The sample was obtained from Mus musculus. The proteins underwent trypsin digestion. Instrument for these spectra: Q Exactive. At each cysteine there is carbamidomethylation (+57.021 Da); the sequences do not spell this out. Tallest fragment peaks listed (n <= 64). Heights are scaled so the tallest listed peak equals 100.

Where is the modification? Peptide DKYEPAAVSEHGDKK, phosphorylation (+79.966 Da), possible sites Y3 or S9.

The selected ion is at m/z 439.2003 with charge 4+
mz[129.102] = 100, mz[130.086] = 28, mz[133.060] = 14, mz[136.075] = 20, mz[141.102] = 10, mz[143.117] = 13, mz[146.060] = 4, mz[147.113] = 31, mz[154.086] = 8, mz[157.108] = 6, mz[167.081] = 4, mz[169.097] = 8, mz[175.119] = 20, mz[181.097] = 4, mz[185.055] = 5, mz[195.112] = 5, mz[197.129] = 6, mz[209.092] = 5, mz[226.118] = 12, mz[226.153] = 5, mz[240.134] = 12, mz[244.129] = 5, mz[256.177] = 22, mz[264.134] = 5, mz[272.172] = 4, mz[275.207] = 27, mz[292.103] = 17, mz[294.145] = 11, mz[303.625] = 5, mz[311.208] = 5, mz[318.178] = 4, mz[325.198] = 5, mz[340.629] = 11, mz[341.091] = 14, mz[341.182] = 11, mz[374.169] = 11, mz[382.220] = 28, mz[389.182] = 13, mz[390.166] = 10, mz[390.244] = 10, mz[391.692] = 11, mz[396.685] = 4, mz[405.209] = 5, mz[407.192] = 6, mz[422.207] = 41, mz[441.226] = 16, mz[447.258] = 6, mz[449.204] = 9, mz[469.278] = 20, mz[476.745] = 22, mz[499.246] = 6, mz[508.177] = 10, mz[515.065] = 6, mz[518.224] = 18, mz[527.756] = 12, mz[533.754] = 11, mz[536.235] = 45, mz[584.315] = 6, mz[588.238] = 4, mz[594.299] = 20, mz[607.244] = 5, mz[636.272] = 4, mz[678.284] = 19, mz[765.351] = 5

ion(s): b3 at 407.192 and b4 at 536.235 | fits: S9 | does not fit: Y3. The peptide is DKYEPAAVS[Phospho]EHGDKK; the site is S9.

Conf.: 0.99
Matched peaks:
y1	147.11
y2	275.21
y4	447.26
y5	584.32
b2	244.13
b3	407.19
b4	536.24
y1-H2O	129.10
y1-NH3	130.09
y7-H3PO4++	391.69
y8-H3PO4++	441.23
y9-H3PO4++	476.75
b2-H2O	226.12
b3-H2O	389.18
b3-NH3	390.17
b4-H2O	518.22
int(PAA)	240.13
Imm-Y	136.08